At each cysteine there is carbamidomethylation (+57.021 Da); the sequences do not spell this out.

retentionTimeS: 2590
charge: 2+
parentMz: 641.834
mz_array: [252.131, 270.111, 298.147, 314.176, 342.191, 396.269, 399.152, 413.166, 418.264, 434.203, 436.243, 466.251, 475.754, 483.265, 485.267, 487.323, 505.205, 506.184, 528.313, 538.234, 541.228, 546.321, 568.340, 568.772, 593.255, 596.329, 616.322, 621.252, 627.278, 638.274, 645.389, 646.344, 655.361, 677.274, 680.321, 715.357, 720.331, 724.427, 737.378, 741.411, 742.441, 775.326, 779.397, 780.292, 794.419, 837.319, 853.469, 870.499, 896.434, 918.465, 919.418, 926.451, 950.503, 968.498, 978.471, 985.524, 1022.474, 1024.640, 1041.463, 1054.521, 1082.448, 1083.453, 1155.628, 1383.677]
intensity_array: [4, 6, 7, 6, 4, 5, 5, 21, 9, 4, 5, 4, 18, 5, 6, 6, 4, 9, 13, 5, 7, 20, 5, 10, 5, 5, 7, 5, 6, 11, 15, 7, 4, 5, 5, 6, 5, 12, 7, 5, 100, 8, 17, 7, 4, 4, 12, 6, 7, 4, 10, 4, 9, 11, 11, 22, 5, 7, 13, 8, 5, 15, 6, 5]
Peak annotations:
413.166,b4+
418.264,y4+
528.313,y5-H2O+
546.321,y5+
621.252,b6-NH3+
638.274,b6+
645.389,y6+
724.427,y7-H2O+
742.441,y7+
853.469,y8-NH3+
870.499,y8+
968.498,y9-NH3+
985.524,y9+
Ranked matches:
* (-17.03)-QSVDQPVQTGLK: 99%
Formula: C55H91N15O20
Calculated monoisotopic mass: 1281.6565 Da
Cleavages seen: 6 of 11
Neutral mass: 1281.653 Da
Residues whose order the peaks leave open: Q1-V3, T9-K12

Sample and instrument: Proteolysis: trypsin. Data acquired on timsTOF Pro.